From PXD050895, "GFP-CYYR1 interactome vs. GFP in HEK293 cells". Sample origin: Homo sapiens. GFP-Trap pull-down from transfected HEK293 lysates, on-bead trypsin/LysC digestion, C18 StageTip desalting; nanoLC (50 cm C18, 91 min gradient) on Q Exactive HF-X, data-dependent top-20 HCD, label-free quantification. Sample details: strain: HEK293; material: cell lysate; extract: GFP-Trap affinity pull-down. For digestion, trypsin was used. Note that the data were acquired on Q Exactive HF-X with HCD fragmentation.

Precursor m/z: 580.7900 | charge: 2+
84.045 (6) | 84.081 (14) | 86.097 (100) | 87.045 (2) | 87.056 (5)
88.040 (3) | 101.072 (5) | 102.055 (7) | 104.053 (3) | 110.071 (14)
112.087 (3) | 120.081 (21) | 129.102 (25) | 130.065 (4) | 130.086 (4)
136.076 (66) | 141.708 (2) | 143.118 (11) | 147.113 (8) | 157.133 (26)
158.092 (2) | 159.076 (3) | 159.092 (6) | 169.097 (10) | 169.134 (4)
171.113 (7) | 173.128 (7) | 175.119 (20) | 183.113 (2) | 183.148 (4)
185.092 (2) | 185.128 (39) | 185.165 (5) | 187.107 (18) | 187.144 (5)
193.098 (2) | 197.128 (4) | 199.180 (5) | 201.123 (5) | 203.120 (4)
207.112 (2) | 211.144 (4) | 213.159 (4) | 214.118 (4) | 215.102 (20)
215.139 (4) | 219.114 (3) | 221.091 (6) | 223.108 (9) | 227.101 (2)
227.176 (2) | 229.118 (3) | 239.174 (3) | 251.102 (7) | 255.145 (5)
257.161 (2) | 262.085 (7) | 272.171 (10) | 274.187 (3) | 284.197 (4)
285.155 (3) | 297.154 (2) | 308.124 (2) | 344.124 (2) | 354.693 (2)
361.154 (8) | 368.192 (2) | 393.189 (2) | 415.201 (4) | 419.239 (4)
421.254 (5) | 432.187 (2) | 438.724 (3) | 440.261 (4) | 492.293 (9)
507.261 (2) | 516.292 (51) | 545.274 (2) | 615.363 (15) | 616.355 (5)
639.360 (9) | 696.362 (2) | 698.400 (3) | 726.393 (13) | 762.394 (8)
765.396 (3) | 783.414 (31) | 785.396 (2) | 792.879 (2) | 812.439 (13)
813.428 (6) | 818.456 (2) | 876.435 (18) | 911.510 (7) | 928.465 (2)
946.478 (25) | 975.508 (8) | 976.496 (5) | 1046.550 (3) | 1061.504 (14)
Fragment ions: D immonium (88.04), R-NH3 immonium (112.09), F immonium (120.08), Y immonium (136.08), y1-NH3 (158.09), y1 (175.12), a2 (187.11), b2 (215.10), y2-NH3 (257.16), y2 (274.19), internal-YGS (308.12), y6-H2O++ (354.69), y3 (421.25), y4 (492.29), y5 (639.36), y6 (726.39), y7-H2O (765.40), y7 (783.41), y8-H2O (928.47), y8 (946.48), y9 (1061.50)
Best hit: VDYGSFAFVR
Assignment confidence: very high, 99%
Mods: none
Elemental formula: C55H77N13O15
Explained intensity: 31%
Backbone bonds with an ion: 9 of 9
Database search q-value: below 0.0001
From protein: Mitogen-activated protein kinase kinase kinase 4 (MAP3K4, Q9Y6R4)
Location: 303-312